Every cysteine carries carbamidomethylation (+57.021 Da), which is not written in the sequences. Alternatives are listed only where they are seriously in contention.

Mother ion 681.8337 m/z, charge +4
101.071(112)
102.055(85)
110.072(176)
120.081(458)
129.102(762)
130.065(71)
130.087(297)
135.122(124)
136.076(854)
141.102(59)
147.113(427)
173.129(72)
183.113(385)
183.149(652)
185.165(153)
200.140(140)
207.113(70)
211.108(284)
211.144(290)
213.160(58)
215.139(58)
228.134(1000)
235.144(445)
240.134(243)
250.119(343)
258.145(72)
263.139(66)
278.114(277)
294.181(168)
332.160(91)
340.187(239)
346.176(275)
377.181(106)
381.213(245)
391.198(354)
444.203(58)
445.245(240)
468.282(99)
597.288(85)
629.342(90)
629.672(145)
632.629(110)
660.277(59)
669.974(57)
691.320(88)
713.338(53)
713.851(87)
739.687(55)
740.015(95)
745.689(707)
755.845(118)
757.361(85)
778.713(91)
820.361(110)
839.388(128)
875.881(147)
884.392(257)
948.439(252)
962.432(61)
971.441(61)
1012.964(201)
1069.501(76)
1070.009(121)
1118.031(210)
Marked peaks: 147.113 -> y1, 294.181 -> y2, 381.213 -> y3, 597.288 -> y5, 839.388 -> y8, 691.320 -> y12 2+, 755.845 -> y13 2+, 820.361 -> y14 2+, 884.392 -> y15 2+, 948.439 -> y16 2+, 632.629 -> y16 3+, 1012.964 -> y17 2+, 1069.501 -> y18 2+, 713.338 -> y18 3+, 1118.031 -> y19 2+, 745.689 -> y19 3+, 778.713 -> y20 3+, 228.134 -> b2, 391.198 -> b3, 129.102 -> y1-H2O, 130.087 -> y1-NH3, 875.881 -> y15-NH3 2+, 211.108 -> b2-NH3, 200.140 -> a2, 183.149 -> internal-PL-CO, 211.144 -> internal-PL, 235.144 -> internal-YV-CO, 240.134 -> internal-EK-H2O, 250.119 -> internal-NY-CO, 258.145 -> internal-EK, 263.139 -> internal-YV, 278.114 -> internal-NY, 340.187 -> internal-PLE, 377.181 -> internal-NYV, 468.282 -> internal-PLEK, 101.071 -> immonium Q, 102.055 -> immonium E, 120.081 -> immonium F, 136.076 -> immonium Y, 1070.009 -> y18 2+ M+1
Sequence: LNYVPLEKQEEERQEGGQSESFK
Certainty: 99%
Error: +0.7 ppm; Intensity explained: 80%; Backbone bonds with an ion: 15 of 22; Protein: Probable ATP-dependent RNA helicase DDX46 (Ddx46, Q569Z5); Location: 909-931; Precursor neutral mass: 2723.306 Da; Residues the ladder does not order: L1-N2, E12-E15, G16-Q18, S19-E20

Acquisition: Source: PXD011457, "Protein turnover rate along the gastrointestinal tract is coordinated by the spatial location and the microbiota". Material from Mus musculus was analysed. Digestion protease: trypsin. MS/MS fragmentation: HCD.